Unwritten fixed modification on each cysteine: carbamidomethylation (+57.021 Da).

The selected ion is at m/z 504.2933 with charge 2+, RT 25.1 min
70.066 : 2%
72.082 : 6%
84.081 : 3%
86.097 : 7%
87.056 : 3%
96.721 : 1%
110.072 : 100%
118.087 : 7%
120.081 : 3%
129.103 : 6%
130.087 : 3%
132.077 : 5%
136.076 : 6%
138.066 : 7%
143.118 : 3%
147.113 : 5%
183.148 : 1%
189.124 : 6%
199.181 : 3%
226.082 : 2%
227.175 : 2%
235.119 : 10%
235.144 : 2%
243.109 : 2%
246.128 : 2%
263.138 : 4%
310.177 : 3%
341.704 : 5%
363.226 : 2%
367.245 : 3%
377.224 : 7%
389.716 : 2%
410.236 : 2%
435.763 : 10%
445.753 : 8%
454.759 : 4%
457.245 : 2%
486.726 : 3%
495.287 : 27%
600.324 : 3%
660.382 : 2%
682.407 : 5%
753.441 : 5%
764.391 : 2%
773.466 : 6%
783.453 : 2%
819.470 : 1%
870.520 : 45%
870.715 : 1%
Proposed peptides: {"HPIRPFAAV": 0.95}
PTMs: none
Share of listed intensity explained: 71%
Backbone bonds with an ion: 5 of 8
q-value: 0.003
Source protein: Myofilin (PSYICH_LOCUS15409, A0A9P0D7X3)
Organism: Psylliodes chrysocephalus
Measured neutral mass: 1006.572 Da
Order taken from the database: R4-A7
Peaks accounted for:
* 70.066 = imm P
* 72.082 = imm V
* 86.097 = imm L/I
* 110.072 = imm H
* 118.087 = y1
* 120.081 = imm F
* 189.124 = y2
* 235.119 = b2
* 367.245 = internal PIR
* 410.236 = b7++
* 435.763 = y8++
* 445.753 = b8++
* 495.287 = parent-H2O++
* 660.382 = y6
* 682.407 = internal PIRPFA
* 773.466 = y7
* 819.470 = b7
* 870.520 = y8

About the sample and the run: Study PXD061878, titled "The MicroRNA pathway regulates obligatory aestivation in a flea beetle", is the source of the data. In terms of species, the sample is from Psylliodes chrysocephalus. Experimental condition: material: whole body, adult females (pool of 4). The enzyme used for digestion was trypsin. Instrument = Q Exactive; fragmentation = HCD.